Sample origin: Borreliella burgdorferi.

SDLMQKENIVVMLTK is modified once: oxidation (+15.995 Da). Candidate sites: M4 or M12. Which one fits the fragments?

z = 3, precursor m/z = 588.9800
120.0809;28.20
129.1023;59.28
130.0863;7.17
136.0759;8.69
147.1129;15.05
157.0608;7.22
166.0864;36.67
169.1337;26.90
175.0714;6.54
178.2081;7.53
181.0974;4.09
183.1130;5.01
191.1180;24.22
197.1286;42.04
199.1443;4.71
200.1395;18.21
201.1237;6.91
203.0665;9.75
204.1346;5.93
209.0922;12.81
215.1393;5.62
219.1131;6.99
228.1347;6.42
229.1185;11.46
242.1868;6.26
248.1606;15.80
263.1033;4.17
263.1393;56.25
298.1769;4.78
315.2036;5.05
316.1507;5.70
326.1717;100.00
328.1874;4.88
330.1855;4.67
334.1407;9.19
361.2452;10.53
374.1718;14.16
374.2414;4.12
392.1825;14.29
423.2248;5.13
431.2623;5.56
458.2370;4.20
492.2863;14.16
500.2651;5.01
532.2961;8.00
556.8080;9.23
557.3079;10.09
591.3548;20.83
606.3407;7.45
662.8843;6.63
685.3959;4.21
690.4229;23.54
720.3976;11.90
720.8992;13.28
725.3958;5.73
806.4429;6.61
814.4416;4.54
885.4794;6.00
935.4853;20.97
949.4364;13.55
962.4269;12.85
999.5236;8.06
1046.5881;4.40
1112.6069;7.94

The modification resides on M4; written in full, SDLM[+15.9949]QKENIVVMLTK. M4 fits y4 at 492.2863, y5 at 591.3548 and y6 at 690.4229; the alternative, M12, fails to.

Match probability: 0.99
Peak labels: y1-H2O at 129.1023 | y1-NH3 at 130.0863 | y1 at 147.1129 | a2 at 175.0714 | b2 at 203.0665 | y2 at 248.1606 | b3 at 316.1507 | y3 at 361.2452 | y4 at 492.2863 | y5 at 591.3548 | y6 at 690.4229 | y12++ at 725.3958 | b8 at 962.4269 | y9 at 1046.5881